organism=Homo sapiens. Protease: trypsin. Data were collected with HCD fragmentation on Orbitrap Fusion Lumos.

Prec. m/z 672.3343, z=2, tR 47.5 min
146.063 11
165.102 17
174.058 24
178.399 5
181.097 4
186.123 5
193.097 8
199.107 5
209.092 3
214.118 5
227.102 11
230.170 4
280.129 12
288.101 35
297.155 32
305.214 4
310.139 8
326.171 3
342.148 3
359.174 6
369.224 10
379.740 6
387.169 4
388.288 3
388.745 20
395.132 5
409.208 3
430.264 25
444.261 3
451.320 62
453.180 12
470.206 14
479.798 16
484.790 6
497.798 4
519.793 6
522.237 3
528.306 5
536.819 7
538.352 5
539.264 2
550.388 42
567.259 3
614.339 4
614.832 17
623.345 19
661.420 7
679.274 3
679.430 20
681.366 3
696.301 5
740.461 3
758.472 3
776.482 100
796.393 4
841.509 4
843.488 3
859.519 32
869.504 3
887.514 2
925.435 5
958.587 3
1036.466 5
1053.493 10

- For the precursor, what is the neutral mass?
  It comes to 1342.654 Da, via (m/z − 1.00728) × 2.

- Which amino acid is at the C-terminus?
  The residue is lysine (K).

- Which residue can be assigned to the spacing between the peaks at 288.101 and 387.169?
  The gap amounts to 99.068; the matching residue is valine (V) at residue mass 99.068.

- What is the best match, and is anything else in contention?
  [+42.0106]-MNVT[+79.9663]PEVK[+304.2071]
Posterior probability: 0.99
Other candidates: none close

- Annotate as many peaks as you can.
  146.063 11 a1
165.102 17 unassigned
174.058 24 b1
178.399 5 unassigned
181.097 4 unassigned
186.123 5 NV-28 internal
193.097 8 unassigned
199.107 5 PE-28 internal
209.092 3 PE-18 internal
214.118 5 NV internal
227.102 11 PE internal
230.170 4 unassigned
280.129 12 unassigned
288.101 35 b2
297.155 32 unassigned
305.214 4 cleaved tag
310.139 8 unassigned
326.171 3 PEV internal
342.148 3 unassigned
359.174 6 a3
369.224 10 unassigned
379.740 6 y4-18(2+)
387.169 4 b3
388.288 3 unassigned
388.745 20 y4(2+)
395.132 5 NVT[+79.9663] internal
409.208 3 unassigned
430.264 25 y5-98(2+)
444.261 3 unassigned
451.320 62 y1
453.180 12 unassigned
470.206 14 b4-98
479.798 16 y6-98(2+)
484.790 6 unassigned
497.798 4 unassigned
519.793 6 unassigned
522.237 3 unassigned
528.306 5 unassigned
536.819 7 y7-98(2+)
538.352 5 unassigned
539.264 2 unassigned
550.388 42 y2
567.259 3 b5-98
614.339 4 unassigned
614.832 17 unassigned
623.345 19 precursor-98(2+)
661.420 7 y3-18
679.274 3 unassigned
679.430 20 y3
681.366 3 unassigned
696.301 5 b6-98
740.461 3 unassigned
758.472 3 y4-18
776.482 100 y4
796.393 4 unassigned
841.509 4 unassigned
843.488 3 unassigned
859.519 32 y5-98
869.504 3 unassigned
887.514 2 unassigned
925.435 5 unassigned
958.587 3 y6-98
1036.466 5 unassigned
1053.493 10 unassigned